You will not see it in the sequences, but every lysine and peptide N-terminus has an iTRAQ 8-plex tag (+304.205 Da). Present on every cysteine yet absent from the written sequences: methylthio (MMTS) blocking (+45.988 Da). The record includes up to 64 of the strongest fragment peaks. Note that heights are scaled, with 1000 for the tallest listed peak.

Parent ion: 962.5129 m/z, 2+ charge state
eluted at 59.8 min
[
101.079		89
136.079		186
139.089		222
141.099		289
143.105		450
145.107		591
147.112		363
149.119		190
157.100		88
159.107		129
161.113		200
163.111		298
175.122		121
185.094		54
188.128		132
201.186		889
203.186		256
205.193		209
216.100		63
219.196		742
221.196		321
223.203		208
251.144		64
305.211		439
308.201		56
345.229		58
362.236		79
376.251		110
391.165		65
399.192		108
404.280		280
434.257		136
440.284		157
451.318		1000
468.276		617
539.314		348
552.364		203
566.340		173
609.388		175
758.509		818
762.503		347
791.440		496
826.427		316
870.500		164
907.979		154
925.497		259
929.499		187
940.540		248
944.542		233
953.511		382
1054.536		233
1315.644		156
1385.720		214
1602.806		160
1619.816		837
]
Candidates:
- YAGTEVEFNGTK, probability 99%
Modifications: only the fixed ones
Molecular formula: C72[13C]14H134N20[15N]2O27
Mass error: -4.5 ppm
Intensity explained: 31%
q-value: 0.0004
Order taken from the database: G3-E5, F8-N9
Peak identities: 451.318: y1 +K, 552.364: y2 +T, 609.388: y3 +G, 870.500: y5 +FN, 1385.720: y10, 468.276: b1 +Y, 539.314: b2 +A, 826.427: b5 +GTE, 925.497: b6 +V, 1054.536: b7 +E, 1315.644: b9 +FN, 440.284: a1, 953.511: precursor-18^2, 391.165: internal-EFN, 305.211: whole tag

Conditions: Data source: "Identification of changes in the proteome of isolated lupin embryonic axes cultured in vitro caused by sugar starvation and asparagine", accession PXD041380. Organisms in this study: Lupinus albus and Lupinus mutabilis. Experimental condition: material: embryonic axes; time: 96 h in vitro culture; medium: Heller medium. Proteolysis was carried out with trypsin. The measurements were made on Q Exactive.